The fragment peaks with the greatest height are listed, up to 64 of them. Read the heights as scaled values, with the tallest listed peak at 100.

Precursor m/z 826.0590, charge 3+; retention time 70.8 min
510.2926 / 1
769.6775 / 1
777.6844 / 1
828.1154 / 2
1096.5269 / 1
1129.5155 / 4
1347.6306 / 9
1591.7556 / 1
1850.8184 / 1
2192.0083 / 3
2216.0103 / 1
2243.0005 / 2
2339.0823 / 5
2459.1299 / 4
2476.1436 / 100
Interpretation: HFEEYRDELKPFMEDYLSK (good)
Mods: none; Error: +5.5 ppm; Share of listed intensity explained: 93%; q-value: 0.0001; From protein: Apolipoprotein A-I-2-like (LOC113058252, A0A6P6LEJ7); Location: 127-145; Precursor neutral mass: 2475.155 Da
Ions assigned: 2476.1436 [prec] | 1347.6306 [b10] | 2339.0823 [y18] | 1129.5155 [y9] | 2192.0083 [y17] | 2243.0005 [b17] | 1591.7556 [b12] | 510.2926 [y4] | 1096.5269 [y17++]

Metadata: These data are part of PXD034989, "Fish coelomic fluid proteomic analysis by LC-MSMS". Digestion: trypsin. Mass spectrometer used: timsTOF Pro.